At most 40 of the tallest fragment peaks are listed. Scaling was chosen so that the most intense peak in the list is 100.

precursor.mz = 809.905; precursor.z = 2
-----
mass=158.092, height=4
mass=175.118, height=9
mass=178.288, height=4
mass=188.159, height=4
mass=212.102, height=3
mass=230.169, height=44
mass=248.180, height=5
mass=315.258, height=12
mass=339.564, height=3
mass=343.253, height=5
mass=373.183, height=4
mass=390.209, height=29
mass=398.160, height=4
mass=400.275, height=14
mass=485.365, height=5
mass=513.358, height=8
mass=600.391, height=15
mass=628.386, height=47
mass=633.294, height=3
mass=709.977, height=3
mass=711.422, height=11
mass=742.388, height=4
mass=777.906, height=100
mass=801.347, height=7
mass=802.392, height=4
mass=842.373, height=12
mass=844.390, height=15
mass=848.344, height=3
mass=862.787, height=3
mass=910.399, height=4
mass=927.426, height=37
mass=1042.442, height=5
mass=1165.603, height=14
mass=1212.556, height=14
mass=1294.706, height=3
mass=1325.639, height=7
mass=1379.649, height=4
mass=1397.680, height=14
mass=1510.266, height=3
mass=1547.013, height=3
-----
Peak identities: 158.092 is y1-NH3, 175.118 is y1, 230.169 is whole tag, 315.258 is a1, 343.253 is b1, 373.183 is y3-NH3, 390.209 is y3, 400.275 is b2, 485.365 is a3, 513.358 is b3, 600.391 is a4, 628.386 is b4, 633.294 is y5, 711.422 is b5-CH4SO, 777.906 is precursor-CH4SO++, 844.390 is y7, 927.426 is y8-CH4SO, 1165.603 is b9-CH4SO, 1212.556 is y11-CH4SO
Matches:
1) [+229.1629]-LGLDM[+15.9949]PNQDQSR 0.99
Modifications: a TMT 6/10/11-plex tag on the N-terminus and oxidation on M5
Chemical formula: C63[13C]4H112N19[15N]O24S
Matched intensity: 79%
Bond coverage: 8 of 11

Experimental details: Biological source: Mus musculus. Sample conditions: strain: C57BL/6J; genotype: wild type. Protein cleavage by trypsin. The spectra were recorded on Orbitrap Fusion Lumos.